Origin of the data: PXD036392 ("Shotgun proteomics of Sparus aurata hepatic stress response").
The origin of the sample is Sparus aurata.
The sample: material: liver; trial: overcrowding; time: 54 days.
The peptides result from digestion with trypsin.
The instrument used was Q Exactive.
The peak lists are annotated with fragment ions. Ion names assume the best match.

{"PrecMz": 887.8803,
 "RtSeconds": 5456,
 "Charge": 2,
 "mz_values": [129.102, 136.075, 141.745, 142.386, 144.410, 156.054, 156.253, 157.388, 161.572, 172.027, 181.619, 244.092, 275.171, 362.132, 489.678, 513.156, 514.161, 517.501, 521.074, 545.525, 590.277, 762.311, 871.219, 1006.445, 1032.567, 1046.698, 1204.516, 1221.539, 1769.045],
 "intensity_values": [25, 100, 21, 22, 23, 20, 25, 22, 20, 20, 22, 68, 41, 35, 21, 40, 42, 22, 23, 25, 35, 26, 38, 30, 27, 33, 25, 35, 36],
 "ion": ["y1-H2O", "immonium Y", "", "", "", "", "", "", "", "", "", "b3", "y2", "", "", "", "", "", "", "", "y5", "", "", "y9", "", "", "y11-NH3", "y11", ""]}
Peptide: GDAYFNTGDLMAEDQK
ID confidence: very likely, 90%
Theoretical neutral mass: 1773.7516 Da; Explained intensity: 39%; Protein: long-chain-fatty-acid--CoA ligase (SLC27A6, A0A671W167); Location: 476-491; Species: Sparus aurata